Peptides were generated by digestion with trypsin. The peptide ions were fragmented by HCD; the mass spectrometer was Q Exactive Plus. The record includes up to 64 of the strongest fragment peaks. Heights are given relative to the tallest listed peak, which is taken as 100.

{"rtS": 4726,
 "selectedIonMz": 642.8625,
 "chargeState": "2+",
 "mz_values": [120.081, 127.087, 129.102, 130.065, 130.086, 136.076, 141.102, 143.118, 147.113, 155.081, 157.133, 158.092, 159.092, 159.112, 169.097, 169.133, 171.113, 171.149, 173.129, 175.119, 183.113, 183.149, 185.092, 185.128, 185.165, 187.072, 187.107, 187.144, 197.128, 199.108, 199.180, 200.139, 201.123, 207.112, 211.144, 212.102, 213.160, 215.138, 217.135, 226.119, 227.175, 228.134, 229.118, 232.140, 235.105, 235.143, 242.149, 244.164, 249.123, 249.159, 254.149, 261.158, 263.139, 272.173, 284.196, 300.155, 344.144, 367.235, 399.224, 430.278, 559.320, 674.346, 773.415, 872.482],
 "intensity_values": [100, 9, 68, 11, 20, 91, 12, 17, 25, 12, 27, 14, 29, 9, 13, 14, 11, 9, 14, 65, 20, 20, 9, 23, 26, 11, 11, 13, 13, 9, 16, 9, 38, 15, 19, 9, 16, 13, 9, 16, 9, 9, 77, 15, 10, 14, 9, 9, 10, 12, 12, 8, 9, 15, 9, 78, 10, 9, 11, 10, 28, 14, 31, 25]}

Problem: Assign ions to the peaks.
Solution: 158.09 (y1-NH3); 175.12 (y1); 201.12 (a2); 229.12 (b2); 232.14 (y2); 284.20 (int(ALV)); 300.16 (b3); 344.14 (int(VDE)); 399.22 (int(DALV)); 430.28 (y4); 559.32 (y5); 674.35 (y6); 773.42 (y7); 872.48 (y8)

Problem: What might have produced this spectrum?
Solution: LDALVVDEVVGR
Reliability: high, 99%
Other candidates: n/a